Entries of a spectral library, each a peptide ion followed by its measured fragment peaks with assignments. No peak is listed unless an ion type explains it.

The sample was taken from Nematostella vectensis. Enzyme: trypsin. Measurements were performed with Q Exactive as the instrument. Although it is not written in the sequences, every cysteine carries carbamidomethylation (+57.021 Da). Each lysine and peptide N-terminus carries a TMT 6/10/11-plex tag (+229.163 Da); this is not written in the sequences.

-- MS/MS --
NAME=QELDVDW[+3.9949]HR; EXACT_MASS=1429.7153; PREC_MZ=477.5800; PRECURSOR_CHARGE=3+
|Peak m/z|Int.|annotation|
|---:|---:|---:|
|102.055|182|immonium E|
|110.071|397|immonium H|
|112.087|66|immonium R-NH3|
|158.092|80|y(1)-NH3|
|175.119|576|y(1)|
|187.107|143|internal DV-CO|
|215.102|67|internal DV|
|229.118|59|internal LD|
|230.170|460|whole tag|
|294.167|51|y(2)-H2O|
|306.108|17|internal DW[+3.9949]|
|312.177|334|y(2)|
|328.140|23|internal W[+3.9949]H|
|330.233|108|a(1)|
|358.228|507|b(1)|
|443.167|22|internal DW[+3.9949]H|
|459.276|178|a(2)|
|470.244|33|b(2)-NH3|
|485.224|250|y(3)-NH3|
|487.270|1000|b(2)|
|502.251|367|y(3)|
|572.360|30|a(3)|
|599.268|32|y(4)-H2O|
|600.249|33|y(4)-NH3|
|600.354|159|b(3)|
|617.278|409|y(4)|
|697.370|23|b(4)-H2O|
|698.350|16|b(4)-NH3|
|715.380|767|b(4)|
|716.346|39|y(5)|
|813.359|18|y(6)-H2O|
|814.451|22|b(5)|
|831.372|155|y(6)|
|929.483|36|b(6)|
Assignment confidence: fairly high

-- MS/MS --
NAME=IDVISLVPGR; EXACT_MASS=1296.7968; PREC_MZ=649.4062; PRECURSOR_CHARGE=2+
|Peak m/z|Int.|annotation|
|---:|---:|---:|
|112.087|127|immonium R-NH3|
|155.081|89|internal PG|
|157.108|36|y(1)-H2O|
|158.092|119|y(1)-NH3|
|175.119|670|y(1)|
|201.123|38|internal IS|
|213.160|28|internal VI|
|215.113|55|y(2)-NH3|
|230.170|1000|whole tag|
|271.176|22|y(5)++|
|300.191|22|internal VIS|
|311.182|22|y(3)-H2O|
|312.166|442|y(3)-NH3|
|315.258|258|a(1)|
|329.192|435|y(3)|
|343.254|244|b(1)|
|411.235|22|y(4)-NH3|
|415.218|32|internal DVIS|
|428.261|57|y(4)|
|458.280|638|b(2)|
|529.353|42|a(3)|
|541.346|36|y(5)|
|557.348|191|b(3)|
|628.376|112|y(6)|
|642.440|32|a(4)|
|670.431|153|b(4)|
|739.454|160|b(5)-H2O|
|757.464|245|b(5)|
|840.529|216|y(8)|
|852.537|102|b(6)-H2O|
|870.550|128|b(6)|
|955.557|107|y(9)|
|969.615|87|b(7)|
Assignment confidence: high